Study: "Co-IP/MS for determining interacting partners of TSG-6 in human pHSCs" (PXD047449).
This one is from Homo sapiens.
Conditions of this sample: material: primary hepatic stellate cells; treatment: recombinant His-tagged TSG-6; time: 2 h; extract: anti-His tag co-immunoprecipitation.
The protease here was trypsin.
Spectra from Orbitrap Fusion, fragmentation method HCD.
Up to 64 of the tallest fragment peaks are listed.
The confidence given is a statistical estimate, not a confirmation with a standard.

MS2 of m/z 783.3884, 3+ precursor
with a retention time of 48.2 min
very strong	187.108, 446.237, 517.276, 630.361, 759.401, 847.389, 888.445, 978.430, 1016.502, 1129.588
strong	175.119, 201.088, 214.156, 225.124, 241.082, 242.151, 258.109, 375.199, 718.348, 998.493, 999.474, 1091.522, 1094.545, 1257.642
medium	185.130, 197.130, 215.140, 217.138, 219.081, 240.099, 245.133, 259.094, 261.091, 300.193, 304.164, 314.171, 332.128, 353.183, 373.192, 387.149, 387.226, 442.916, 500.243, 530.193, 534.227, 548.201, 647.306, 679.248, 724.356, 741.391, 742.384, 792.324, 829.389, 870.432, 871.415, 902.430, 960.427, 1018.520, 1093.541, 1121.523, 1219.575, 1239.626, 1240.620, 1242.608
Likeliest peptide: LK(cm)SMEAEMIQLQEELAAAER [likely, 75%]
Interpreted peaks:
888.445 y8
1016.502 y9
517.276 y5
446.237 y4
978.430 b8
847.389 b7
630.361 y6
759.401 y7
1129.588 y10
175.119 y1
242.151 int IQ
375.199 y3
999.474 y9-17
1257.642 y11
1091.522 b9
201.088 int EA
241.082 int EE-18
214.156 int IQ-28
718.348 b6
998.493 y9-18
258.109 int QE
647.306 b5
300.193 b2
304.164 y2
332.128 int MEA
217.138 int MI-28
261.091 int ME
373.192 int MIQ
871.415 y8-17
960.427 b8-18
1219.575 b10
741.391 y7-18
1240.620 y11-17
259.094 int EE
314.171 int ELA
1239.626 y11-18
870.432 y8-18
387.226 b3
240.099 int QE-18
185.130 int LA
219.081 int SM
245.133 int MI
500.243 y5-17
534.227 int K(cm)SME